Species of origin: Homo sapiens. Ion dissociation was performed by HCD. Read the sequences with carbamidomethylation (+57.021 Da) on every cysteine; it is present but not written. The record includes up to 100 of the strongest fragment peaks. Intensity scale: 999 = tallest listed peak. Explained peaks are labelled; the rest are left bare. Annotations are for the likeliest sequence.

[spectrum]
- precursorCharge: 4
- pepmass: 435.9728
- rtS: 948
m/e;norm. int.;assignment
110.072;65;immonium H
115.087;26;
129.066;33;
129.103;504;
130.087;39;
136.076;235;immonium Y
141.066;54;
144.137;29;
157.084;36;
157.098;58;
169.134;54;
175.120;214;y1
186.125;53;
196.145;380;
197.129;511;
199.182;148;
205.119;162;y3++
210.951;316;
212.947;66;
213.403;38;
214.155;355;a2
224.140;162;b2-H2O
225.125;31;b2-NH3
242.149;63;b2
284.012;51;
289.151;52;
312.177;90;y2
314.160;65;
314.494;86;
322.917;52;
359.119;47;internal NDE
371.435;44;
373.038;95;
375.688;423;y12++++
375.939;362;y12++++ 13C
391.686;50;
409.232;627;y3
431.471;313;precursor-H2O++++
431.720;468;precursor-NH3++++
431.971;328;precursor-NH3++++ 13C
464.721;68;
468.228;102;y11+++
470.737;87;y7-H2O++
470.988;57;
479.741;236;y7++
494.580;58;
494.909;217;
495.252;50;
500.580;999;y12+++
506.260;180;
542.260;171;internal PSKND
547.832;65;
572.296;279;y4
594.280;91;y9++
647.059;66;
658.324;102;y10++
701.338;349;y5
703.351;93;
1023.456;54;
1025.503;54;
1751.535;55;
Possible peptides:
- QLPSKNDEKEYPHR (0.99)
PTMs: none; Chemical formula: C75H117N23O25; Calculated mass: 1739.8591 Da; Precursor mass error: +1.7 ppm; Protein: DNA polymerase beta (POLB, P06746); Measured neutral mass: 1739.862 Da